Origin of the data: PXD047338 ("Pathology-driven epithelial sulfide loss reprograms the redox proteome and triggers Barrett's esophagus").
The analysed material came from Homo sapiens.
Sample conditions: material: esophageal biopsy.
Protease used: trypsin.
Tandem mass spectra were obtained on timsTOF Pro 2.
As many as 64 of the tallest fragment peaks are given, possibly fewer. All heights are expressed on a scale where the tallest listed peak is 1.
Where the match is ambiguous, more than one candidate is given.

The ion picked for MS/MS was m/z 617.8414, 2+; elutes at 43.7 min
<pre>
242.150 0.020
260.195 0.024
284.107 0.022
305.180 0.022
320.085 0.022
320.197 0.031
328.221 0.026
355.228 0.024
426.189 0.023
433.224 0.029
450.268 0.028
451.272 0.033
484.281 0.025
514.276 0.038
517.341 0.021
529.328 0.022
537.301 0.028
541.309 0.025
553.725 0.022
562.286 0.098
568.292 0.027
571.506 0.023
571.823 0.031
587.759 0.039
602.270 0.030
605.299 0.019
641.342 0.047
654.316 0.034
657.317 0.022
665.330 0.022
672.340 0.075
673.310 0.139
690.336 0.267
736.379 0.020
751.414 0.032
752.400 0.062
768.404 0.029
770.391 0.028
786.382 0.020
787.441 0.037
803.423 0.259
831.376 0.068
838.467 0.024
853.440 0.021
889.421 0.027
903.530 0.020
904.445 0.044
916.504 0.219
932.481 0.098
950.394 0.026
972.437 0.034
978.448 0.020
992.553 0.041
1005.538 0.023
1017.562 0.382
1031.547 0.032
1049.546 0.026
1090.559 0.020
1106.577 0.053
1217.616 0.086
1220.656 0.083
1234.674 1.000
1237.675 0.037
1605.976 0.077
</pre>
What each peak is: y4 (450.27), y5 +S (537.30), y8 +STL (838.47), y11 +GPG (1049.55), y12 +G (1106.58), b10 (932.48), b11 +V (1031.55), parent (1234.67)
Peptide call: KGGPGSTLSFVGK
Estimated probability: 90%
PTMs: none
Elemental formula: C55H91N15O17
Calculated mass: 1233.6717 Da
Explained intensity: 30%
Bonds covered: 7 of 12
Organism: Homo sapiens
Precursor neutral mass: 1233.668 Da